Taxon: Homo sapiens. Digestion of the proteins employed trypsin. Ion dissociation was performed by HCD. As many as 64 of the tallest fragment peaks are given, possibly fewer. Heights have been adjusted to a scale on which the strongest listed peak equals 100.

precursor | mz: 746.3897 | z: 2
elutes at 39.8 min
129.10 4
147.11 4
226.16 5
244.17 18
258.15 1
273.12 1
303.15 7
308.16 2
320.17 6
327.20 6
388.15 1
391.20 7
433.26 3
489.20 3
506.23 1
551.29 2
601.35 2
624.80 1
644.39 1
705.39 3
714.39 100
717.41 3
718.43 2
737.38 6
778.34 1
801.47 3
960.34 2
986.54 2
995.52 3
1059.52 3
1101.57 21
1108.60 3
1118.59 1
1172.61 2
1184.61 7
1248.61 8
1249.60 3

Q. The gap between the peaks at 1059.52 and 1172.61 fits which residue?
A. That is a gap of 113.09, so it matches leucine or isoleucine (L/I) (residue mass 113.08).

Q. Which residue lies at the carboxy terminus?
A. K, lysine.

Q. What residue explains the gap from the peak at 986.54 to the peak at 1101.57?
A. A residue mass of 115.03, that of aspartate (D), matches the observed gap of 115.03.

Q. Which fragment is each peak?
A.
- 147.11: y1
- 244.17: y2
- 391.20: y3
- 506.23: y4
- 778.34: y7
- 1059.52: y10
- 1172.61: y11
- 320.17: b2
- 433.26: b3
- 601.35: b5
- 801.47: b7
- 986.54: b9
- 1101.57: b10
- 551.29: b10^2
- 1248.61: b11
- 624.80: b11^2
- 129.10: y1-H2O
- 226.16: y2-H2O
- 327.20: y3-CH4SO
- 995.52: y10-CH4SO
- 303.15: b2-NH3
- 1184.61: b11-CH4SO
- 714.39: prec-CH4SO^2
- 737.38: prec-H2O^2
- 258.15: internal-LSG
- 273.12: internal-SGQ
- 388.15: internal-SGQD

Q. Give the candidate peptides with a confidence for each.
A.
- YRLPALSGQDM[+15.9949]PK | confident

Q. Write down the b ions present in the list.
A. b2, b3, b5, b7, b9, b10 and b11.